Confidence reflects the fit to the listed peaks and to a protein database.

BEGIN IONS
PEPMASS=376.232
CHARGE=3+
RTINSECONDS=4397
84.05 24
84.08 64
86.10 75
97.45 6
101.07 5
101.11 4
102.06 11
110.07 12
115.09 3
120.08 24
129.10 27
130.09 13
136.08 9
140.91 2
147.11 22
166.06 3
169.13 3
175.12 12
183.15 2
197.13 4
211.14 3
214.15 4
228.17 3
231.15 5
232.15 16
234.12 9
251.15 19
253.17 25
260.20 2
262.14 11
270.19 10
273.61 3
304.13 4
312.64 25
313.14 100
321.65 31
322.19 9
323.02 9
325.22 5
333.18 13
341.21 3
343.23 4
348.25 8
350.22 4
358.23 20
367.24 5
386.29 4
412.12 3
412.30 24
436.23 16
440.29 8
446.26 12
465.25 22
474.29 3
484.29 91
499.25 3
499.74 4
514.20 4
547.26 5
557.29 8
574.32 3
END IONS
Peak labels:
- 147.11: y1 +K
- 262.14: y2 +D
- 333.18: y3 +A
- 446.26: y4 +L
- 574.32: y5 +Q
- 343.23: b3 +TKL
- 440.29: b4 +P
- 129.10: y1-H2O
- 130.09: y1-NH3
- 557.29: y5-NH3
- 325.22: b3-H2O
- 84.05: immonium Q-NH3
- 84.08: immonium K-NH3
- 86.10: immonium L/I
- 101.07: immonium Q
- 101.11: immonium K
Best candidate: TKLPIQLADK
Estimated probability: 0.99
PTMs: none
Calculated mass: 1125.6758 Da
Explained intensity: 34%
Bond coverage: 7 of 9
Protein match: T-complex protein 1 subunit zeta, putative (PBANKA_0107300, A0A509AAP0)
Position in protein: 162-171
Species: Plasmodium berghei
Precursor neutral mass: 1125.674 Da
Stretches of unproven order: T1-L3

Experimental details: The enzyme used for digestion was trypsin. Instrument | Q Exactive Plus.